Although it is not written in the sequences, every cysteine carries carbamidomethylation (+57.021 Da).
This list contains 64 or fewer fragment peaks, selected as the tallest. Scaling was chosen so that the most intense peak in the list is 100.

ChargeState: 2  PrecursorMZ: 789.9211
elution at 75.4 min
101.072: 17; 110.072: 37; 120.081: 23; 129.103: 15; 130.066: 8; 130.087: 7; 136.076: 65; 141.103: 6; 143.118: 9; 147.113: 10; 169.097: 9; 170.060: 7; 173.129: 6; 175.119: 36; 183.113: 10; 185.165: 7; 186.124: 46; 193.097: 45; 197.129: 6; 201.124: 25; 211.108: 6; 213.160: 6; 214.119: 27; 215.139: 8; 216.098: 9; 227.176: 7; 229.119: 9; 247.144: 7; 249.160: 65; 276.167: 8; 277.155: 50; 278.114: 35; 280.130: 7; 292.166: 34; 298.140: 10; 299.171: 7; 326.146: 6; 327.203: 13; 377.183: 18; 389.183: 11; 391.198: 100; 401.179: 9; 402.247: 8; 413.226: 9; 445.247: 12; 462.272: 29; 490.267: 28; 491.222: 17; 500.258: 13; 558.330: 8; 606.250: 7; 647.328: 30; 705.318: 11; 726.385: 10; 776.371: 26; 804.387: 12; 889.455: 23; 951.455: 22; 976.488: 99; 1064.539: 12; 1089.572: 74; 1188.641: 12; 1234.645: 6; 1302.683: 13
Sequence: LYNVISLEFSHTR
Match confidence: 0.99
Chemical formula: C72H111N19O21 | Explained intensity: 71% | Backbone bonds with an ion: 11 of 12 | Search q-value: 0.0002 | Protein match: Lysine-specific demethylase 2A (KDM2A, Q9Y2K7) | Location: 140-152 | Protein's organism: Homo sapiens | Residues whose order the peaks leave open: L1-Y2
What each peak is: 110.072 is H immonium, 120.081 is F immonium, 136.076 is Y immonium, 173.129 is internal IS-CO, 175.119 is y1, 183.113 is internal IS-H2O, 185.165 is internal VI-CO, 186.124 is internal NV-CO, 201.124 is internal IS, 213.160 is internal VI, 214.119 is internal NV, 249.160 is a2, 276.167 is y2, 277.155 is b2, 278.114 is internal YN, 326.146 is internal SHT, 327.203 is internal NVI, 377.183 is internal YNV, 391.198 is b3, 413.226 is y3, 462.272 is a4, 490.267 is b4, 500.258 is y4, 647.328 is y5, 776.371 is y6, 889.455 is y7, 976.488 is y8, 1089.572 is y9, 1188.641 is y10, 1302.683 is y11

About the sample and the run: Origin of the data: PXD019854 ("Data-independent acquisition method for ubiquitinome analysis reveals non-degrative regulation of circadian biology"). The sample was taken from Homo sapiens. Experimental condition: strain: U2OS; material: cells; treatment: MG132 (proteasome inhibitor); dose: 10 µM; time: 4 h; medium: DMEM with 10% fetal bovine serum; extract: diGly (K-ε-GG) antibody enrichment; fraction: pool P1. Proteins were proteolysed with trypsin. How were the spectra acquired? On Q Exactive, using HCD.